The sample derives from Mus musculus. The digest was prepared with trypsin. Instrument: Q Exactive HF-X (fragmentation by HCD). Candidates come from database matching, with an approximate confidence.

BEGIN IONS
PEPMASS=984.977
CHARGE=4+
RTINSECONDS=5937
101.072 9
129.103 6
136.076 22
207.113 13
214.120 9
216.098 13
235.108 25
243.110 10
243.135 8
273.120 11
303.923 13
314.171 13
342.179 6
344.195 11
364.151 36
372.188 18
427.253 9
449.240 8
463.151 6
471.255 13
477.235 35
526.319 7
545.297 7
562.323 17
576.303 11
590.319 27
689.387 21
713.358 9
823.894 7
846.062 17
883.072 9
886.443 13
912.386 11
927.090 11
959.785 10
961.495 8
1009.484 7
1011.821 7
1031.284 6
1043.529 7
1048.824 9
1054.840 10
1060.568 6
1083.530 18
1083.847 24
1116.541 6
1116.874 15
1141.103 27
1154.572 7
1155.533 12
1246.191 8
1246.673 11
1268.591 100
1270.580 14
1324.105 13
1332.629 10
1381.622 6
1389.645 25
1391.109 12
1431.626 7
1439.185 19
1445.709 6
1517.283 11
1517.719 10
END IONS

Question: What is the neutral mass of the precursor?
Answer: Neutral mass: 3935.879 Da; formula: (m/z − 1.00728) × 4.

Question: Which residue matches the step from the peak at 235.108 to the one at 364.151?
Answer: The match is glutamate (E): gap 129.043, residue mass 129.043.

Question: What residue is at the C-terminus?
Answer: R, arginine.

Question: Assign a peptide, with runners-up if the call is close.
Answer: {"YAELLVSQGVVNQPEYEEEISKYDKIC[Carbamidomethyl]EEAFTR": 0.99}

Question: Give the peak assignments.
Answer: y7 (912.386), y10 (1268.591), y13++ (823.894), y16++ (1009.484), y18++ (1155.533), y20+++ (846.062), y21++ (1332.629), y22++ (1389.645), y23++ (1439.185), y23+++ (959.785), y25+++ (1011.821), y28+++ (1116.541), b2 (235.108), b3 (364.151), b4 (477.235), b5 (590.319), b6 (689.387), b9 (961.495), b10 (1060.568), y21-NH3++ (1324.105), b10-NH3 (1043.529), a2 (207.113), a4 (449.240), a5 (562.323), int(VN) (214.120), int(SQ) (216.098), int(NQ) (243.110), int(EL) (243.135), int(SQG) (273.120), int(AEL) (314.171), int(VNQ) (342.179), int(VSQG) (372.188), int(AELL) (427.253), imm(Q) (101.072), imm(Y) (136.076), y28+++ iso1 (1116.874)

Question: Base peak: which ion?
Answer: Identity of m/z 1268.591: y10 - the last 10 residues (DKICEEAFTR), charge 1+.

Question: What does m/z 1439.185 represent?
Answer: At m/z 1439.185: y23++, corresponding to the last 23 residues (VNQPEYEEEISKYDKICEEAFTR), charge 2+.

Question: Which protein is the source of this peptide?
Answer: 2-oxoglutarate dehydrogenase complex component E1 (Ogdh, Q60597), residues 540 to 572.

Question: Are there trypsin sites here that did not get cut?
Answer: Number missed: 2, directly after K22 and K25.